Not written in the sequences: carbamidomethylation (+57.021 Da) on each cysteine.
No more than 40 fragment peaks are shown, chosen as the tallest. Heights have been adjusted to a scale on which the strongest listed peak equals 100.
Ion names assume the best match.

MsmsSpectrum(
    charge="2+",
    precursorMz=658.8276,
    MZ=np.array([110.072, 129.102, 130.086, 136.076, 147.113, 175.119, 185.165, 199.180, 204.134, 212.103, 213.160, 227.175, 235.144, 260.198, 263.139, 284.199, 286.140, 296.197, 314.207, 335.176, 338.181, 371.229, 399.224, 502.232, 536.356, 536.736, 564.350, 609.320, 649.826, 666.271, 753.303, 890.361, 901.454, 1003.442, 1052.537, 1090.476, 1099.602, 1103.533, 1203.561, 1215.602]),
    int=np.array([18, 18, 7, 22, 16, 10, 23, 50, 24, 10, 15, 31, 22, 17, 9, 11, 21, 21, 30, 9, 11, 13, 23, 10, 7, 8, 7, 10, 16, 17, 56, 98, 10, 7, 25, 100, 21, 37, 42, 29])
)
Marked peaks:
mz,ion
147.113,y1
204.134,y2
335.176,y3
666.271,y6
753.303,y7
890.361,y8
1003.442,y9
1090.476,y10
1203.561,y11
227.175,b2
314.207,b3
564.350,b5
129.102,y1-H2O
130.086,y1-NH3
536.736,y10-H2O++
296.197,b3-H2O
199.180,a2
536.356,a5
649.826,precursor-H2O++
338.181,internal-SLH
110.072,Imm-H
Top candidate: ILSLHSGCNMGK (prob. 0.99)
Mods: only the fixed ones
Elemental formula: C54H93N17O17S2
Calculated mass: 1315.6377 Da
Precursor error: +2.3 ppm
Intensity explained: 64%
Cleavages seen: 9 of 11
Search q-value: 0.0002
Order taken from the database: G7-N9

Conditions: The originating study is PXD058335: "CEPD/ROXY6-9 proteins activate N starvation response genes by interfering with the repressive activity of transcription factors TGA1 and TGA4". The specimen is from Arabidopsis thaliana. The proteins had been digested by trypsin. These spectra were measured on Q Exactive HF. Fragments with a clear isotope pattern were recalculated as singly charged ions.